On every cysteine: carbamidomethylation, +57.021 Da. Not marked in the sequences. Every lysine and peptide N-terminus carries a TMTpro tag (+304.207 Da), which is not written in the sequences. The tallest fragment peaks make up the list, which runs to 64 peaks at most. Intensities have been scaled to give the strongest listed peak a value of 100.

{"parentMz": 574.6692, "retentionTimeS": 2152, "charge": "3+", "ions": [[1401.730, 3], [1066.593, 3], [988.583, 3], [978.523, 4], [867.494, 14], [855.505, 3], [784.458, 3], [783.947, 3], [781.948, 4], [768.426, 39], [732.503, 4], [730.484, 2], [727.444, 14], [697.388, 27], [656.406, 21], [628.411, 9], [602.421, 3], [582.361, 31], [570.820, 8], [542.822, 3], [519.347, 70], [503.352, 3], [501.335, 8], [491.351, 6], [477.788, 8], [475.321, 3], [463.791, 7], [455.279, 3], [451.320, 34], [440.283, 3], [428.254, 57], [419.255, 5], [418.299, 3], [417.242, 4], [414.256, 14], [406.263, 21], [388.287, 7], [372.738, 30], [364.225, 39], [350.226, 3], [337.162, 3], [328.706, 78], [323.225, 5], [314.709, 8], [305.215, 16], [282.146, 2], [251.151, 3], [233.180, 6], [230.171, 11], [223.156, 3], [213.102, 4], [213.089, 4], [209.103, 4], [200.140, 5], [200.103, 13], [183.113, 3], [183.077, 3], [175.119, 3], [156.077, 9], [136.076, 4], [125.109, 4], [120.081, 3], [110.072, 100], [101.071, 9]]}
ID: TLHAQVADMK
Estimated confidence: secure
Runners-up: none
Mods: only the fixed ones; Elemental formula: C63[13C]14H130N16[15N]4O21S; Calculated mass: 1720.9791 Da; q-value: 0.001; Residues the ladder does not order: none
Assignments: immonium H (110.072) | b3^2+ (328.706) | b2 (519.347) | b5^2+ (428.254) | y4 (768.426) | b4^2+ (364.225) | y1 (451.320) | y2 (582.361) | y3 (697.388) | b3 (656.406) | b1 (406.263) | cleaved tag (305.215) | b4 (727.444) | y5 (867.494) | internal AQ (200.103) | a3 (628.411) | immonium Q (101.071) | b6^2+ (477.788) | b2-18 (501.335) | b8^2+ (570.820) | a2 (491.351) | internal HA (209.103) | y6-17 (978.523) | internal LH (251.151) | internal LH-28 (223.156) | b5 (855.505) | internal HAQ (337.162) | y7 (1066.593)

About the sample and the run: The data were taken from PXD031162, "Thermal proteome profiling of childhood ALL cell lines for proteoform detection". The biological source of the sample is Homo sapiens. The proteins were cleaved with trypsin. Fragment spectra were generated by HCD and measured on Q Exactive HF.